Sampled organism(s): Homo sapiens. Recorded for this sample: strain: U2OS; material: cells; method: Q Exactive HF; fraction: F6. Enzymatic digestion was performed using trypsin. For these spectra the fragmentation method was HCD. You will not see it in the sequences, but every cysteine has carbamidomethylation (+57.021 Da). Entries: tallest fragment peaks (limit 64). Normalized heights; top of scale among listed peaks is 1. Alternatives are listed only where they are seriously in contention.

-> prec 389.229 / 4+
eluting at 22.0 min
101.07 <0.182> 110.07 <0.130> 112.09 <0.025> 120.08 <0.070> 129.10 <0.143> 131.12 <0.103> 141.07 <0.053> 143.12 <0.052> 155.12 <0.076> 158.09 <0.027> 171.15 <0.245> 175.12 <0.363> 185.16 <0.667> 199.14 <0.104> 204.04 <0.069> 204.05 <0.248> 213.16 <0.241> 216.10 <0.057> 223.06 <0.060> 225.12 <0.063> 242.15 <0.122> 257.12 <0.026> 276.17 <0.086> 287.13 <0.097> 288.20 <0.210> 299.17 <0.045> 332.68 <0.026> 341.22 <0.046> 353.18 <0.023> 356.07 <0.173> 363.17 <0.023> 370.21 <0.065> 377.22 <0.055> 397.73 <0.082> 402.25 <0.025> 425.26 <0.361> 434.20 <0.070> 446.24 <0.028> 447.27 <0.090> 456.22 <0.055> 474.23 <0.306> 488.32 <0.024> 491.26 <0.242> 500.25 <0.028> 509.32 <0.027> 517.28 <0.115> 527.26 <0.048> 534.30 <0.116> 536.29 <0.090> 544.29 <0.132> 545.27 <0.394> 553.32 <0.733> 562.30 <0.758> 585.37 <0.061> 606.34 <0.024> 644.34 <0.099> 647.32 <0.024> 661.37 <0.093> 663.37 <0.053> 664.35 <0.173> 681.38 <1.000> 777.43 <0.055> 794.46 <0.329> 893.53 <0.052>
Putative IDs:
- KFTNAVVLQQHIR, 0.99
Theoretical neutral mass: 1552.8838 Da | Intensity explained: 83% | Backbone bonds with an ion: 11 of 12 | Order not shown by the fragments: K1-F2
Ion assignments:
Q immonium	101.07
H immonium	110.07
R-NH3 immonium	112.09
F immonium	120.08
y1-NH3	158.09
int. VV-CO	171.15
y1	175.12
int. VL-CO	185.16
int. VV	199.14
int. VL	213.16
int. TN	216.10
int. LQ	242.15
int. QQ	257.12
b2	276.17
int. TNA	287.13
y2	288.20
y5-NH3^2	332.68
int. VLQ	341.22
int. FTN	363.17
int. LQQ	370.21
b3	377.22
y6^2	397.73
y3	425.26
int. FTNA	434.20
y7^2	447.27
b4-NH3	474.23
b4	491.26
a5	534.30
y4-NH3	536.29
b5-H2O	544.29
b5-NH3	545.27
y4	553.32
b5	562.30
b6-NH3	644.34
b6	661.37
y5-NH3	664.35
y5	681.38
y6-NH3	777.43
y6	794.46
y7	893.53